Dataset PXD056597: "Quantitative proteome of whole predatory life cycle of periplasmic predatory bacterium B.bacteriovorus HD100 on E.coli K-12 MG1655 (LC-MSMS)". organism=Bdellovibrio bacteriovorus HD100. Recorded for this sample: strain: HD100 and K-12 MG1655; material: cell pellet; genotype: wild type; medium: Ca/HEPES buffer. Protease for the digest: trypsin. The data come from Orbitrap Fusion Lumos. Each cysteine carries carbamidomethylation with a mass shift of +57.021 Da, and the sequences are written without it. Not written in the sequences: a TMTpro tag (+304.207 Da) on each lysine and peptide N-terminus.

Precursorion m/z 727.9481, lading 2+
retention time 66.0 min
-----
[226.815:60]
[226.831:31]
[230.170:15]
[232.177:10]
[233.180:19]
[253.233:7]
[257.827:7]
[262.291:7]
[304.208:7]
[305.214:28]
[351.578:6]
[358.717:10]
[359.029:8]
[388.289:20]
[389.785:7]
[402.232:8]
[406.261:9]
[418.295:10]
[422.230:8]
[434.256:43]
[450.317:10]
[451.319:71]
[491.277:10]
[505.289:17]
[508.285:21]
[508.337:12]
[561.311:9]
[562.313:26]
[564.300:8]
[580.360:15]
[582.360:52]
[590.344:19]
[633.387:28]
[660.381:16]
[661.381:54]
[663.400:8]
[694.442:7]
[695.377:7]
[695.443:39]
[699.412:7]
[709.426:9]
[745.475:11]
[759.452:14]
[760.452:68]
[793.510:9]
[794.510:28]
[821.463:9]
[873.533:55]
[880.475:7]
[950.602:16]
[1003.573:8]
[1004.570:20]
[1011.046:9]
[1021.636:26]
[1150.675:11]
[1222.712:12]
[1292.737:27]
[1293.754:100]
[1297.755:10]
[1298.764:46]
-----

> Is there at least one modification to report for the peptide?
No, there is none to report.

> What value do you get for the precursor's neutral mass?
Neutral mass: 1453.882 Da; formula: (m/z − 1.00728) × 2.

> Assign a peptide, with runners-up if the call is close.
1. EAGVVLMK (0.99)

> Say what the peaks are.
305.214  tag ion
406.261  a1
434.256  b1
451.319  y1
505.289  b2
562.313  b3
582.360  y2
633.387  a4
661.381  b4
695.443  y3
760.452  b5
794.510  y4
873.533  b6
950.602  y6
1004.570  b7
1021.636  y7

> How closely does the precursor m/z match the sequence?
The theoretical value, m/z 727.9485, yields a relative error of -0.5 ppm.

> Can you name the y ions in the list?
y1, y2, y3, y4, y6 and y7.

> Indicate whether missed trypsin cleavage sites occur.
Zero missed sites.